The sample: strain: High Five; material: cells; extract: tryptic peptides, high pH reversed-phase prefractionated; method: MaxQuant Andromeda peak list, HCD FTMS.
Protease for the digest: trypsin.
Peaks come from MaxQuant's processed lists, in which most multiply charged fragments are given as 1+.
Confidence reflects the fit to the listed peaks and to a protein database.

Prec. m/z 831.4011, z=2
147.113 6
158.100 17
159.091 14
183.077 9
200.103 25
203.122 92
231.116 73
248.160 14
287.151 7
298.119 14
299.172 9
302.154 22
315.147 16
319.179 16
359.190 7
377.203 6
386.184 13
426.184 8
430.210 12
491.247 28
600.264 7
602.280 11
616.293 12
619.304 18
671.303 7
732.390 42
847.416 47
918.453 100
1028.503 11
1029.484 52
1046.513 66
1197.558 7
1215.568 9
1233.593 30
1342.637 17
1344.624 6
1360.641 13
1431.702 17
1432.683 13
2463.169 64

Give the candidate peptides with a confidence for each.
MVAQWQADLQNETK
ID confidence: 0.99

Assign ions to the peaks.
y1: 147.113
immonium W: 159.091
int. AQ: 200.103
a2: 203.122
b2: 231.116
y2: 248.160
int. QW-CO: 287.151
int. VAQ: 299.172
b3: 302.154
int. QW: 315.147
y3-H2O: 359.190
y3: 377.203
int. AQW: 386.184
b4: 430.210
y4: 491.247
y5-NH3: 602.280
b5: 616.293
y5: 619.304
y6: 732.390
y7: 847.416
y8: 918.453
y9-H2O: 1028.503
y9-NH3: 1029.484
y9: 1046.513
y10-NH3: 1215.568
y11-H2O: 1342.637
y11: 1360.641

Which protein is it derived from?
Nucleolar complex protein 2 homolog (LOC113493303, A0A7E5VFF9, Trichoplusia ni), residues 116 to 129.